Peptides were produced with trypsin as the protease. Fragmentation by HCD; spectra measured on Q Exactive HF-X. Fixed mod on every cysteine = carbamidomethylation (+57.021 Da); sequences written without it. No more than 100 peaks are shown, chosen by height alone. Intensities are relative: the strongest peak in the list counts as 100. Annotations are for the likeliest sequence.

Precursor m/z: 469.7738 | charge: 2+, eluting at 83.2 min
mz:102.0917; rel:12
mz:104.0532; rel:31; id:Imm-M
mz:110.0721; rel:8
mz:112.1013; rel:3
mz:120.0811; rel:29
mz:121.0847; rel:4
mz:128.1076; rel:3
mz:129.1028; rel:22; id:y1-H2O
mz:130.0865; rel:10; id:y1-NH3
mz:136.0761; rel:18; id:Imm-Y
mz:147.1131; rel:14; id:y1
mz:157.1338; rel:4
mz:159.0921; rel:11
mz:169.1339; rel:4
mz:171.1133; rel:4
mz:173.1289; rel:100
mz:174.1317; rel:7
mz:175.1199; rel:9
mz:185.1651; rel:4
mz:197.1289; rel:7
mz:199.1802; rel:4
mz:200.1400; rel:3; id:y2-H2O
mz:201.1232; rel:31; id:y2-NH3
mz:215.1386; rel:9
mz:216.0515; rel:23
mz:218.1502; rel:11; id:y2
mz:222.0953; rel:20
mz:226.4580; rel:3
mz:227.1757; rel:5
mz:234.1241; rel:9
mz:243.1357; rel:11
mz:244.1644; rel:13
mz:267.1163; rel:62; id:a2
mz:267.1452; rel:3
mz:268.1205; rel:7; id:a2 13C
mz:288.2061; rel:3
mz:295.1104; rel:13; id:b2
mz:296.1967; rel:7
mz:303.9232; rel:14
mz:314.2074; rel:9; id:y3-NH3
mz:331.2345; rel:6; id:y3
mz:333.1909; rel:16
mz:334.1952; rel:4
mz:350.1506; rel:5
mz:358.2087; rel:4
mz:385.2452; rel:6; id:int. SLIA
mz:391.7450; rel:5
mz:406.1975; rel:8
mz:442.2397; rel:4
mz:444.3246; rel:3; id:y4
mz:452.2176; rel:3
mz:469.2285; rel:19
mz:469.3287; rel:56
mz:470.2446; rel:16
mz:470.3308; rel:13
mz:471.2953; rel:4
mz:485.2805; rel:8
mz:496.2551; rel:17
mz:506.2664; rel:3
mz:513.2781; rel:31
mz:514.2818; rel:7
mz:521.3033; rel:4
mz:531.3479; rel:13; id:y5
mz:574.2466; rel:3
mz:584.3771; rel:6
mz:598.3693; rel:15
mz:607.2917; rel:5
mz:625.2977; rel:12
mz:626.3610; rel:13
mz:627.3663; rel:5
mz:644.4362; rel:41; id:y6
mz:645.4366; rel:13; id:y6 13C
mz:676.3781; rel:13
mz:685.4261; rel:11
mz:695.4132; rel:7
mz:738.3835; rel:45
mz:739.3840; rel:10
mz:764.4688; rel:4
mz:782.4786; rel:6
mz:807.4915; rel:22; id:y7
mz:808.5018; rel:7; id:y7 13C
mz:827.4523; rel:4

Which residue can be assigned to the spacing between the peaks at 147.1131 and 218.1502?
gap=71.0371; residue=alanine (A); residue mass=71.0371

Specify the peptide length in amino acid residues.
Peptide length = 8 residues.

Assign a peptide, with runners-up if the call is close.
MYLSLIAK
Confidence: secure

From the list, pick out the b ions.
b2.

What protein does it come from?
Plakophilin-2 (Pkp2, Q9CQ73), residues 599 to 606.

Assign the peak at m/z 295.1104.
At m/z 295.1104: b2, corresponding to the first 2 residues (MY), charge 1+.

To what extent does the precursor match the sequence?
The error is +2.5 ppm, given a calculated m/z of 469.7726.